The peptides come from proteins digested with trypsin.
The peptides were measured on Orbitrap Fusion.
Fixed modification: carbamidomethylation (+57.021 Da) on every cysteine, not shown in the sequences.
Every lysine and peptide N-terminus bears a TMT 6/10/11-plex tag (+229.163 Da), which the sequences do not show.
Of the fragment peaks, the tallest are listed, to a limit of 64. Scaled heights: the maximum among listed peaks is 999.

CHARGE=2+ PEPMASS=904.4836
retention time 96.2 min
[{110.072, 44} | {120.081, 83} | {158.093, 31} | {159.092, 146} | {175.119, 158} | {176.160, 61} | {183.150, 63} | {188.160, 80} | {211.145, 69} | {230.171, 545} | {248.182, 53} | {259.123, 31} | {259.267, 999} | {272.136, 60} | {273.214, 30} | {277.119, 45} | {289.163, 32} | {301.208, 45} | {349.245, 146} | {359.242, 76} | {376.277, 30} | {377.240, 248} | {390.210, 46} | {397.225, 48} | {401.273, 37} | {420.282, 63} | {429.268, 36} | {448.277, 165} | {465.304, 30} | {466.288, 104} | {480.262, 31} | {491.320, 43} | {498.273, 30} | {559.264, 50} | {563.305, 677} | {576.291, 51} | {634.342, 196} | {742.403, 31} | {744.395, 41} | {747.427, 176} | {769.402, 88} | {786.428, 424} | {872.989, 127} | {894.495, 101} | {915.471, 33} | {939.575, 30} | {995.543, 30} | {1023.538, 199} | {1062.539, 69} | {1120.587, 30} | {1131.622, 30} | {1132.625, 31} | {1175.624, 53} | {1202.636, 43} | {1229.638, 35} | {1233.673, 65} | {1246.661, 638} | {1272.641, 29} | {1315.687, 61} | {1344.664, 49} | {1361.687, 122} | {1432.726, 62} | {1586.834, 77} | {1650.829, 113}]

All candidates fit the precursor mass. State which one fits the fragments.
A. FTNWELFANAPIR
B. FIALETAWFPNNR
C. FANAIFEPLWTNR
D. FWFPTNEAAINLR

Chosen: C (FANAIFEPLWTNR).

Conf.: 90%
Ion assignments:
mz,ion
1246.661,y10
230.171,cleaved tag
786.428,y6
377.240,b1
448.277,b2
175.119,y1
159.092,imm(W)
349.245,a1
769.402,y6-NH3
120.081,imm(F)
1062.539,y8
420.282,a2
272.136,y2-NH3
1175.624,y9
576.291,y4
559.264,y4-NH3
397.225,PLW internal
390.210,y3
1229.638,y10-NH3
915.471,y7
289.163,y2
158.093,y1-NH3
498.273,PLWT internal